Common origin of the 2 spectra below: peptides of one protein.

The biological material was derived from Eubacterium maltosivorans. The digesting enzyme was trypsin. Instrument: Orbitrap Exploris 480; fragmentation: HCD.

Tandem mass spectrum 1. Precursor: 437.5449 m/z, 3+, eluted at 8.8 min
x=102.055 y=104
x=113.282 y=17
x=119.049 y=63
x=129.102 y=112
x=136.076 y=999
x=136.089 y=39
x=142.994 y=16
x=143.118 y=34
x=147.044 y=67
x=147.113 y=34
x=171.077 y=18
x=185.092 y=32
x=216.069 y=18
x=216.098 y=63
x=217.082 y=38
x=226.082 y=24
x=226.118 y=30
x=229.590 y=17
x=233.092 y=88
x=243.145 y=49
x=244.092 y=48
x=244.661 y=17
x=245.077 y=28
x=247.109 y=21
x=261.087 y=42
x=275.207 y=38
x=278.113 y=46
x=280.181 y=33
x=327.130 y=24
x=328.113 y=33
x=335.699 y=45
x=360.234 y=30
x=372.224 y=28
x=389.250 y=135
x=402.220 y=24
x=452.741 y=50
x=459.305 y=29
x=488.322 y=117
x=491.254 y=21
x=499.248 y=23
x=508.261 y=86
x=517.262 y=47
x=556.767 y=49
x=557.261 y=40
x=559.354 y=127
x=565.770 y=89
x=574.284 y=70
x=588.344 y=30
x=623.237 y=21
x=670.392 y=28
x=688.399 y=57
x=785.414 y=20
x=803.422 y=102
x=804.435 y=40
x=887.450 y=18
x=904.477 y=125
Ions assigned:
* 147.11 = y1
* 275.21 = y2
* 389.25 = y3
* 488.32 = y4
* 244.66 = y4++
* 559.35 = y5
* 280.18 = y5++
* 688.40 = y6
* 803.42 = y7
* 402.22 = y7++
* 904.48 = y8
* 452.74 = y8++
* 517.26 = y9++
* 574.28 = y10++
* 278.11 = b2
* 623.24 = b5
* 129.10 = y1-H2O
* 372.22 = y3-NH3
* 670.39 = y6-H2O
* 335.70 = y6-H2O++
* 785.41 = y7-H2O
* 887.45 = y8-NH3
* 508.26 = y9-H2O++
* 565.77 = y10-NH3++
* 261.09 = b2-NH3
* 216.10 = int NE-CO
* 217.08 = int TD
* 226.08 = int NE-H2O
* 243.15 = int NK
* 244.09 = int NE
* 245.08 = int DE
* 102.06 = immonium E
* 136.08 = immonium Y
Candidate: YNETDEAVNKK, almost certain, 99%

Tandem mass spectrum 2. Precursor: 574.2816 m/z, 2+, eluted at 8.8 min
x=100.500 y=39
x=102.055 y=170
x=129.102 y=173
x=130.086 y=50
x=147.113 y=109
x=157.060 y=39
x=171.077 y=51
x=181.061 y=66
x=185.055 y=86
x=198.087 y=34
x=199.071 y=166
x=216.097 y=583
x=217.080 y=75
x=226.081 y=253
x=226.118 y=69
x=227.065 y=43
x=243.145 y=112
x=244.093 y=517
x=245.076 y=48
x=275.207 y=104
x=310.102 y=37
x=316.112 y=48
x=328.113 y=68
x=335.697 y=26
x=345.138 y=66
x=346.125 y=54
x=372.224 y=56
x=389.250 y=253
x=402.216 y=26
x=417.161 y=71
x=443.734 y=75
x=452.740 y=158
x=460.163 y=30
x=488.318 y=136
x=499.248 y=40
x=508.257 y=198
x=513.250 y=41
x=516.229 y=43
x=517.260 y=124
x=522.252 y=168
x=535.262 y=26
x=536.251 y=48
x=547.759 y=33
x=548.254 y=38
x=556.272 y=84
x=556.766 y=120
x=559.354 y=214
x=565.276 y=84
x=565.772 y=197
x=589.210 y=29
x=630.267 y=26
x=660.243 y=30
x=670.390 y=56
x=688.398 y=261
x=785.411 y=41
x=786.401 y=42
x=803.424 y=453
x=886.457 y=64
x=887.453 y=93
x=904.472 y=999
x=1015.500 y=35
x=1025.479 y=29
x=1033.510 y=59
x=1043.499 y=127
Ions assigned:
* 147.11 = y1
* 275.21 = y2
* 389.25 = y3
* 488.32 = y4
* 559.35 = y5
* 688.40 = y6
* 803.42 = y7
* 402.22 = y7++
* 904.47 = y8
* 452.74 = y8++
* 1033.51 = y9
* 517.26 = y9++
* 244.09 = b2
* 345.14 = b3
* 460.16 = b4
* 589.21 = b5
* 660.24 = b6
* 129.10 = y1-H2O
* 130.09 = y1-NH3
* 372.22 = y3-NH3
* 670.39 = y6-H2O
* 335.70 = y6-H2O++
* 785.41 = y7-H2O
* 786.40 = y7-NH3
* 886.46 = y8-H2O
* 887.45 = y8-NH3
* 443.73 = y8-H2O++
* 1015.50 = y9-H2O
* 508.26 = y9-H2O++
* 226.08 = b2-H2O
* 227.07 = b2-NH3
* 328.11 = b3-NH3
* 216.10 = a2
* 565.28 = prec-H2O++
* 565.77 = prec-NH3++
* 199.07 = int TD-H2O
* 217.08 = int TD
* 243.15 = int NK
* 245.08 = int DE
* 316.11 = int DEA
* 346.13 = int ETD
* 417.16 = int TDEA
* 102.06 = immonium E
Candidate: NETDEAVNKK, almost certain, 99%

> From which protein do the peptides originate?
Triosephosphate isomerase (tpiA, A0A4P9CB37).

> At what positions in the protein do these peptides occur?
YNETDEAVNKK (102-112), NETDEAVNKK (103-112).

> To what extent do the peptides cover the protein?
The protein has 246 residues and they cover 11 of them (4%).